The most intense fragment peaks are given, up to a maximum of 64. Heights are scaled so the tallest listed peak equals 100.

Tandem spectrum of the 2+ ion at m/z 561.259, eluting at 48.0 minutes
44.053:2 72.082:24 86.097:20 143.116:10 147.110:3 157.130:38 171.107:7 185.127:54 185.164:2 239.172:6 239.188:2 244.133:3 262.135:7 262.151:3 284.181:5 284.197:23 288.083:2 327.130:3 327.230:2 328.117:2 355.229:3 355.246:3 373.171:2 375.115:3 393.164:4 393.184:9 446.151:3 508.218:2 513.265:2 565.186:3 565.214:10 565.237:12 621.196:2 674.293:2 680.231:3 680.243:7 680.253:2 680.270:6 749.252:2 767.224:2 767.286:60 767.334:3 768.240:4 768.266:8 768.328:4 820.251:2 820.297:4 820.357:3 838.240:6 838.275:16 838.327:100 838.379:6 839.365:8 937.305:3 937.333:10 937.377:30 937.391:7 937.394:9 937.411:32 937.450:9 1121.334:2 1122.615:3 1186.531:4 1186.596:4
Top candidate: ALVASDGDMDK
ID confidence: near certain
Could also be: none found
Molecular formula: C45H76N12O19S
Monoisotopic mass: 1120.5070 Da
Matched intensity: 60%
Cleavages seen: 9 of 10
Measured neutral mass: 1120.503 Da
Residues whose order the peaks leave open: A1-L2
Explained peaks:
m/z 147.110: y1
m/z 262.135: y2
m/z 393.184: y3
m/z 508.218: y4
m/z 565.237: y5
m/z 680.253: y6
m/z 767.286: y7
m/z 838.327: y8
m/z 937.394: y9
m/z 185.127: b2
m/z 284.197: b3
m/z 355.229: b4
m/z 244.133: y2-H2O
m/z 749.252: y7-H2O
m/z 820.297: y8-H2O
m/z 157.130: a2
m/z 288.083: int DGD
m/z 373.171: int VASD
m/z 375.115: int SDGD
m/z 72.082: immonium V
m/z 86.097: immonium L/I

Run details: Sample conditions: organism: Lactobacillus reuteri; strain: ATCC 23272; material: cell pellet; time: 60 h growth; medium: MRS broth, anaerobic. Protein digestion was performed with trypsin. Mass spectrometer used: TripleTOF 5600.